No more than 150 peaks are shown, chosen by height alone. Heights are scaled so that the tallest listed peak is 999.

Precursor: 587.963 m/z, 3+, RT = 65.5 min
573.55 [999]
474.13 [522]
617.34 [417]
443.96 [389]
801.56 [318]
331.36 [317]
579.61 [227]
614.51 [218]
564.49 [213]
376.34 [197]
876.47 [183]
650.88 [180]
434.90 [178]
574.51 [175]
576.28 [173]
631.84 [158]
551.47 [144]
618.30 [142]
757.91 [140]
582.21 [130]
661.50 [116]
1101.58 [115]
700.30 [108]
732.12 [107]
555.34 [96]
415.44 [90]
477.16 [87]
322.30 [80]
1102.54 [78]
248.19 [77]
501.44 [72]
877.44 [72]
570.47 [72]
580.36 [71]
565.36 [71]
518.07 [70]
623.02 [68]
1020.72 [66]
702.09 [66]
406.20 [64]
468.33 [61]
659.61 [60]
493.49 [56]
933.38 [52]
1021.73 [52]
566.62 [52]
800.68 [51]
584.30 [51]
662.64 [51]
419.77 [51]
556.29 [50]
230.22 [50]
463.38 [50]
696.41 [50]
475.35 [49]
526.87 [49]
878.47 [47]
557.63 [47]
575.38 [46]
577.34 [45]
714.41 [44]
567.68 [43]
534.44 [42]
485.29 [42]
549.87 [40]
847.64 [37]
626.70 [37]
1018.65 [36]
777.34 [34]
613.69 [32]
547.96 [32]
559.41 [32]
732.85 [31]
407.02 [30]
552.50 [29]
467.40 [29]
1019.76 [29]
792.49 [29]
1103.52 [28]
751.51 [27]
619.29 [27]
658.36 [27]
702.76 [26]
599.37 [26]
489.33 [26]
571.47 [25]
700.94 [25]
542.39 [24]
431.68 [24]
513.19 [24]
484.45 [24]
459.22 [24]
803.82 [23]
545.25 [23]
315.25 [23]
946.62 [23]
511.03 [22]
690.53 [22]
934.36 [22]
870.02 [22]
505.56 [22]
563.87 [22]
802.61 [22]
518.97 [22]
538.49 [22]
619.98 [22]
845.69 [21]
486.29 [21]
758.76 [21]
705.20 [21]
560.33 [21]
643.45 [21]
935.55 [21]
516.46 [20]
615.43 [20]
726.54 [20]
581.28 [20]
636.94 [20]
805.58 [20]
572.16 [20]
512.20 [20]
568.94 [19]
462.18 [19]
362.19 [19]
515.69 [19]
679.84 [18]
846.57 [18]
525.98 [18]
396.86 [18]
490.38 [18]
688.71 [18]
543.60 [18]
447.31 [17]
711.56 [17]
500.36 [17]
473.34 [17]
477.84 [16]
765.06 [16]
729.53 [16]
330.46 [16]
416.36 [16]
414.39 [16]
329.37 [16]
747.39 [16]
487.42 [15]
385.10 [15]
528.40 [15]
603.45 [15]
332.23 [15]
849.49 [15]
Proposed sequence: MADEAVC[Carbamidomethyl]VGPAPTSK[TMT6plex]
Probability correct: 99%
Formula: C71[13C]4H125N18[15N]O25S2; Backbone bonds with an ion: 8 of 14; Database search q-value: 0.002; Species: Mus musculus; Precursor neutral mass: 1760.867 Da; Order not shown by the fragments: M1-V6, P10-A11
Explained peaks:
331.36,y4(2+)
376.34,y1
415.44,y6(2+)
434.90,y7-18(2+)
443.96,y7(2+)
463.38,y2
551.47,b11(2+)
564.49,y3
565.36,y3 M+1
573.55,y9(2+)
582.21,parent-18(3+)
617.34,b6
618.30,b6 M+1
661.50,y4
662.64,y4 M+1
777.34,b7
876.47,b8
877.44,b8 M+1
933.38,b9
934.36,b9 M+1
1101.58,b11
1102.54,b11 M+1

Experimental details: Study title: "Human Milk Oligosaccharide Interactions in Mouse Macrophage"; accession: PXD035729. Sample organism: Mus musculus. Experimental condition: strain: RAW 264.7; material: macrophage cells; extract: streptavidin enrichment of probe-crosslinked proteins. The proteins were cleaved with trypsin. Precursors were fragmented using CID. The fragment scans are low resolution (about ±0.5 m/z).